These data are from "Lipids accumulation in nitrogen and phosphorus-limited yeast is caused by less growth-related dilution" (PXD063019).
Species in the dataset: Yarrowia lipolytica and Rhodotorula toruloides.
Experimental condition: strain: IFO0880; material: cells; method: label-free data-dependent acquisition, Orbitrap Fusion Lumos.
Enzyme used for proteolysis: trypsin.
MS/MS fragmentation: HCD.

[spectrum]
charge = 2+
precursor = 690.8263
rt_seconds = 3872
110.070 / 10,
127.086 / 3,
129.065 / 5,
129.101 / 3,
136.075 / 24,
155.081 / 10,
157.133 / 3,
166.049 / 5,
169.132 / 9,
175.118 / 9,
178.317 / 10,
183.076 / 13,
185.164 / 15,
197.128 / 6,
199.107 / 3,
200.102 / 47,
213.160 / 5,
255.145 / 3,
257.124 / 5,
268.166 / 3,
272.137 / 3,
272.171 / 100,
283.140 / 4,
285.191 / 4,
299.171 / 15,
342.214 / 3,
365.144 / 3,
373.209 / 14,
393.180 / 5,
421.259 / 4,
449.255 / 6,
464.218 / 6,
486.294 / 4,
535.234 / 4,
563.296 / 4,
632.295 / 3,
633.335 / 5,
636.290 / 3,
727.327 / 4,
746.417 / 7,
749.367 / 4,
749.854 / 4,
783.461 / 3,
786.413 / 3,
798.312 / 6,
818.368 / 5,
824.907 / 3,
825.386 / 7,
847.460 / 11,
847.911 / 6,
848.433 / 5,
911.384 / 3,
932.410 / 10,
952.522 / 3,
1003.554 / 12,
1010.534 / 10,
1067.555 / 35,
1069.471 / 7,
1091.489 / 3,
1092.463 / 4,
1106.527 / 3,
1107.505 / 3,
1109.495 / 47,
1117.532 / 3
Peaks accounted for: {"y1": 175.118, "y2": 272.171, "y6": 818.368, "y7": 932.410, "y8": 1069.471, "y8^2": 535.234, "b2": 199.107, "b4": 449.255, "b5": 563.296, "b6": 749.367, "b9": 1109.495, "y2-NH3": 255.145, "b9-H2O": 1091.489, "b9-NH3": 1092.463, "a4": 421.259, "Imm-H": 110.070}
Candidates:
#1 PTLHNWMNDPR, very strong
Modified residues: none
Formula: C60H89N19O17S
Mass error: -1.7 ppm
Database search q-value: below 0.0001
Neutral mass: 1379.638 Da